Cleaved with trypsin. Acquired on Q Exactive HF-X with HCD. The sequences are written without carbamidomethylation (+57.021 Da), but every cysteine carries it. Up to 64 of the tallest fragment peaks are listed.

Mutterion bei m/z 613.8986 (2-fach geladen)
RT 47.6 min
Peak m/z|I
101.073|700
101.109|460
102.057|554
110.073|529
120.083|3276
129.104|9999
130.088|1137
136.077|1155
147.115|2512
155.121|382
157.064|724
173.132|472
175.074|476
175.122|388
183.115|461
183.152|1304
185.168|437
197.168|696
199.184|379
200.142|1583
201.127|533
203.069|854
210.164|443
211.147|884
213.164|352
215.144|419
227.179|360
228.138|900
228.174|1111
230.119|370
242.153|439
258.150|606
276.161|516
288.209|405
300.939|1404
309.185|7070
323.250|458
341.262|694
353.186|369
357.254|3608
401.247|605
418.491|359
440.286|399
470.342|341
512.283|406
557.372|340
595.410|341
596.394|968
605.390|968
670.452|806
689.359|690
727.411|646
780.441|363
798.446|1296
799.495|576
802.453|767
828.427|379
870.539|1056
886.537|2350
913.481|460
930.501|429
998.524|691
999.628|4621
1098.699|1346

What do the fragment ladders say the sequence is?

Precursor (2+) at m/z 613.8986: neutral mass 1225.783 Da.

y series read C-terminus first; origin at water plus a proton (19.018):
y1 147.115: +128.097 = K
y3 357.254: +210.139 = a gap that fits L/I + P (order open)
y4 470.342: +113.088 = L/I
y5 557.372: +87.030 = S
y6 670.452: +113.080 = L/I
y7 799.495: +129.043 = E
y8 886.537: +87.042 = S
y9 999.628: +113.091 = L/I
y10 1098.699: +99.071 = V
How far from the last y ion to MH+? 128.09 = K

b ladder, read from the N-terminal end, beginning with a proton (1.007):
b2 228.174: +227.167 = a gap that fits K + V (order open)
b3 341.262: +113.088 = L/I
b? 870.539: +529.277 = an open gap
From the end of the b ladder to the whole peptide (MH+, less water): 338.24 = an open gap

That gives KVLSELSL[210.139]K; these steps do not settle the rest. Leu and Ile weigh the same, so both are written L.

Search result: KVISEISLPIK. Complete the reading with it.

210.139: PI, 210.137 by calculation
Peptide mass: 1225.765 Da (calculated).

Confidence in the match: 99%
Peak assignments: {"101.11": "a1", "102.06": "imm(E)", "129.10": "y1-H2O", "130.09": "y1-NH3", "147.12": "y1", "210.16": "b2-H2O", "211.15": "b2-NH3", "228.17": "b2", "323.25": "b3-H2O", "341.26": "b3", "357.25": "y3", "470.34": "y4", "557.37": "y5", "605.39": "prec-NH3^2", "670.45": "y6", "799.50": "y7", "870.54": "b8", "886.54": "y8", "999.63": "y9", "1098.70": "y10"}